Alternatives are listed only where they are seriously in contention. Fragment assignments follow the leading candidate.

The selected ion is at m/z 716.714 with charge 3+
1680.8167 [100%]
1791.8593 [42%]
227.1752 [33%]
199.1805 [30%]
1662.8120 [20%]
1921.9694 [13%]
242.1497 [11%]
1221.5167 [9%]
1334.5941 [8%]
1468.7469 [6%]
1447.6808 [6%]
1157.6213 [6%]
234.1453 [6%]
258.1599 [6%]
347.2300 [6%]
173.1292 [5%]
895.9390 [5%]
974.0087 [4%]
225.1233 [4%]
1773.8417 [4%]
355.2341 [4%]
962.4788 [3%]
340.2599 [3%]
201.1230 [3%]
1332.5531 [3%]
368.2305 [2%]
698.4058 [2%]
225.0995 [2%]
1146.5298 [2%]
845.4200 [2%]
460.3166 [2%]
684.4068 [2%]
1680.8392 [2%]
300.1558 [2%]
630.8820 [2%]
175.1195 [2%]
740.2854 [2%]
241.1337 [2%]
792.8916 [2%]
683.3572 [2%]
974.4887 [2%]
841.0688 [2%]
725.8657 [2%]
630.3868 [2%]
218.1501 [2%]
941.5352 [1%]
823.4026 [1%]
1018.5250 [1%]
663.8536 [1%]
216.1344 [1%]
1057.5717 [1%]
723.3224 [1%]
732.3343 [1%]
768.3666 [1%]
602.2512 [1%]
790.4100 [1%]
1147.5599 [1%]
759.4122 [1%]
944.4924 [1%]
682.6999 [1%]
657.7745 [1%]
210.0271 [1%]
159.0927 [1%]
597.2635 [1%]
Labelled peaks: y2 = 234.1453, y3 = 347.2300, y4 = 460.3166, y6 = 684.4068, y9 = 941.5352, y11 = 1157.6213, y14 = 1468.7469, y16 = 1680.8167, y18 = 1921.9694, b2 = 227.1752, b3 = 340.2599, y2-H2O = 216.1344, y14-H2O(2+) = 725.8657, y16-H2O = 1662.8120, y17-NH3 = 1791.8593, y17-H2O(2+) = 895.9390, b9-NH3 = 974.4887, a2 = 199.1805, int(IS-CO) = 173.1292, int(IS) = 201.1230, int(SH) = 225.0995, int(IQ) = 242.1497, int(LIQ) = 355.2341
Sequence: ILIQPDSSHTDASVSHIISK (confident, 99%)
Formula: C93H154N26O32 | Calculated mass: 2147.1222 Da | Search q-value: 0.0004 | Protein: DNA polymerase alpha subunit B (NEMVEDRAFT_v1g166478, A7S4W9) | Taxon: Nematostella vectensis | Observed mass: 2147.120 Da

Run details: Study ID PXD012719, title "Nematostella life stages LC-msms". Material from Nematostella vectensis was analysed. The protease here was trypsin. The mass spectrometer was Q Exactive. Peaks come from MaxQuant's processed lists, in which most multiply charged fragments are given as 1+.